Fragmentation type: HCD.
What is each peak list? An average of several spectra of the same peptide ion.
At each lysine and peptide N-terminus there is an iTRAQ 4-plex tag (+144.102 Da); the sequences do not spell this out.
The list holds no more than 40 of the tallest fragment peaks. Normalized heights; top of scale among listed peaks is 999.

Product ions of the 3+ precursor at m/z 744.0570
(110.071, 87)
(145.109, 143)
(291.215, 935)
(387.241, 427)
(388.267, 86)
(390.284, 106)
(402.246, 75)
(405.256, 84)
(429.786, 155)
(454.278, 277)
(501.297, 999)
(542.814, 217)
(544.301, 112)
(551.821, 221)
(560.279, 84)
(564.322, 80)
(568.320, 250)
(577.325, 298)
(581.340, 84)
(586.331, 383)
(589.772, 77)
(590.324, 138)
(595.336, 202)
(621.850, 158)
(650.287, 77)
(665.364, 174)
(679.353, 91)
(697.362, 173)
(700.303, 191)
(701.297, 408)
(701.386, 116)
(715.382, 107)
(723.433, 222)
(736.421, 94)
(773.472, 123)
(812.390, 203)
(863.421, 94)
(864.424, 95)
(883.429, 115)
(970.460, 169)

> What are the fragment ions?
{"501.297": "b6^2+", "291.215": "y1", "387.241": "b4^2+", "586.331": "b8-18^2+", "454.278": "y2", "568.320": "y3", "551.821": "b7^2+", "542.814": "b7-18^2+", "812.390": "y5", "595.336": "b8^2+", "665.364": "b10-18^2+", "697.362": "y4", "970.460": "y7", "621.850": "b9-18^2+", "145.109": "tag ion", "773.472": "b4", "883.429": "y6", "679.353": "y4-18"}

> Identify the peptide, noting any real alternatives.
EKLNIDTSASADENYK
Assignment confidence: firm, 99%

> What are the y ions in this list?
y1, y2, y3, y4, y5, y6 and y7.